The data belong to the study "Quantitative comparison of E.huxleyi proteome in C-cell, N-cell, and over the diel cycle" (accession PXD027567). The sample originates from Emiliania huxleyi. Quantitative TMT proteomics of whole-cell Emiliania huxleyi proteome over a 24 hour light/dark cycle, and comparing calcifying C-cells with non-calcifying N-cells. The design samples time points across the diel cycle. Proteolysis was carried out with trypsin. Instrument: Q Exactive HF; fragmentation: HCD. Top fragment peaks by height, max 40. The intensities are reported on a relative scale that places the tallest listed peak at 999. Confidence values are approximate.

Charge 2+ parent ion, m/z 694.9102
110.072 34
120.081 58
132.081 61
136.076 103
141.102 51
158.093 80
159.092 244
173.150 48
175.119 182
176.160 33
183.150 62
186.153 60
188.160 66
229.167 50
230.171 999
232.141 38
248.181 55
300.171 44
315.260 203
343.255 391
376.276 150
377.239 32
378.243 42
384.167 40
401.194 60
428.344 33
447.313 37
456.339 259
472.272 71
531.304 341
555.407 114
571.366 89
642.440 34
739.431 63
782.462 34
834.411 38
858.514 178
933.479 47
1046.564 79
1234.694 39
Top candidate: [+229.1629]-ILVSTDIWGR, probability 99%
Share of listed intensity explained: 72%
Cleavages seen: 7 of 9
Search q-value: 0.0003
Precursor neutral mass: 1387.806 Da
Stretches of unproven order: T5-D6, I7-W8
Fragment ions: 158.093 y(1)-17; 159.092 imm. W; 175.119 y(1); 230.171 cleaved tag; 232.141 y(2); 300.171 int(IW); 315.260 a(1); 343.255 b(1); 401.194 y(3)-17; 428.344 a(2); 456.339 b(2); 531.304 y(4); 555.407 b(3); 642.440 b(4); 834.411 y(7); 858.514 b(6); 933.479 y(8); 1046.564 y(9)